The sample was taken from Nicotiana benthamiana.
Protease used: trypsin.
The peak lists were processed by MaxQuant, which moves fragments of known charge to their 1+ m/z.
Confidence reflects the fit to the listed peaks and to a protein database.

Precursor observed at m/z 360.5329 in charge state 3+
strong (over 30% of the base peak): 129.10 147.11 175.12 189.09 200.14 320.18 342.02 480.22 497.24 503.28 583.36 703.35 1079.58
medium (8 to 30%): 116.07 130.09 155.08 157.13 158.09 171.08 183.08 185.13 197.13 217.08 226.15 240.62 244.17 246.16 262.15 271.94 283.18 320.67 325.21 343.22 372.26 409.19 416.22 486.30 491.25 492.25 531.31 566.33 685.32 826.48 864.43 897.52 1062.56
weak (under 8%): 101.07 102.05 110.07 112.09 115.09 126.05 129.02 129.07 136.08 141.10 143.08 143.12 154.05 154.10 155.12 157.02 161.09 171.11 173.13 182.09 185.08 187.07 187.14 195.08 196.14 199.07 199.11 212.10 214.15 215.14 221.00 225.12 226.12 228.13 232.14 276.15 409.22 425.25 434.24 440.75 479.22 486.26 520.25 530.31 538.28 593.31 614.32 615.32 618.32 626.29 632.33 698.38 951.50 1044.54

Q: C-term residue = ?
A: Residue: lysine (K).

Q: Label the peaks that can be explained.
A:
- 101.07: imm Q
- 129.10: y1-H2O
- 130.09: y1-NH3
- 147.11: y1
- 155.08: a2
- 183.08: b2
- 226.12: a3
- 226.15: y2-H2O
- 244.17: y2
- 372.26: y3
- 440.75: y8-NH3^2
- 479.22: b5-H2O
- 486.30: y4
- 497.24: b5
- 566.33: y5-NH3
- 583.36: y5
- 698.38: y6
- 826.48: y7
- 897.52: y8
- 1079.58: precursor

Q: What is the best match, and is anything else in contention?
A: [Gln->pyro-Glu]-QAAKDPNKPK
Match confidence: 99%
Also possible: none close

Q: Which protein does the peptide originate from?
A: HMG1/2-like protein (LOC104240841, A0A1U7Y5H2, Nicotiana sylvestris), residues 28 to 37; it is shared, with other genes numbering 1.

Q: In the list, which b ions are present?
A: b2 and b5.